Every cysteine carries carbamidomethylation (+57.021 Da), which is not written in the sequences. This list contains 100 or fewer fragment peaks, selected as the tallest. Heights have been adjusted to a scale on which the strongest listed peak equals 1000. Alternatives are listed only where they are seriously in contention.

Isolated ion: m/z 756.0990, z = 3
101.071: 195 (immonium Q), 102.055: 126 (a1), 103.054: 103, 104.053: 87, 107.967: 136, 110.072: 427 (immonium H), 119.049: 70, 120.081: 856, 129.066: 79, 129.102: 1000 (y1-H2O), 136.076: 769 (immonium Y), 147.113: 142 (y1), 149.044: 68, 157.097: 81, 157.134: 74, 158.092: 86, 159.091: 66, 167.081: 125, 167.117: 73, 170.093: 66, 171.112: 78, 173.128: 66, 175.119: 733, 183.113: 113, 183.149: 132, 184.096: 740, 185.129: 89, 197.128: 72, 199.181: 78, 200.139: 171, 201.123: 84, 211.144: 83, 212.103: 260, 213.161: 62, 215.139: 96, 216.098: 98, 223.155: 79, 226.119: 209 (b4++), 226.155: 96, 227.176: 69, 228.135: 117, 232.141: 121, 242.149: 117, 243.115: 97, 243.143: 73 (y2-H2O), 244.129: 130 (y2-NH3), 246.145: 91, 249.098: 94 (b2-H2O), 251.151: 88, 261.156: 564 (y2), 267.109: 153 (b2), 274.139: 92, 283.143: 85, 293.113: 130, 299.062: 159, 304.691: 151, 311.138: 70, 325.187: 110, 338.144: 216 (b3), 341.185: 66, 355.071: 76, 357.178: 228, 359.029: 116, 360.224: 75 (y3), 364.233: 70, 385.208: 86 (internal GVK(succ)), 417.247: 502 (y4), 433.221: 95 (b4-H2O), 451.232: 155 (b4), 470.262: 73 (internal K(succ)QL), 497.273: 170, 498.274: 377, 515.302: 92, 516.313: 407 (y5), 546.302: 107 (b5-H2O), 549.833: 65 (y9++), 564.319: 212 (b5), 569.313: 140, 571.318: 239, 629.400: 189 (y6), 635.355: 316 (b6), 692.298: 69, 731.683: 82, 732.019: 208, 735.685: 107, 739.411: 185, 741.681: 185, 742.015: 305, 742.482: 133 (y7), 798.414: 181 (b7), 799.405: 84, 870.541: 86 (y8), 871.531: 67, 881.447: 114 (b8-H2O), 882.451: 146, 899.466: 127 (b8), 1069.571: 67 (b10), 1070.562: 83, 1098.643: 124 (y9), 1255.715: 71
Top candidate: EHALLAYTLGVK(succ)QLIVGVNK
Confidence: near certain, 99%
Mods: succinylation on K12; Chemical formula: C104H172N26O30; Theoretical neutral mass: 2265.2733 Da; Share of listed intensity explained: 43%; Bond coverage: 17 of 19; Residues the ladder does not order: E1-H2, L9-G10

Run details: The sample originates from Mus musculus. The sample: strain: C57BL/6; material: brain tissue; treatment: sham (saline injection); time: 3 days after surgery; extract: succinyllysine-enriched peptides. The digesting enzyme was trypsin. Peptides were fragmented with HCD and the spectra were recorded on Q Exactive HF.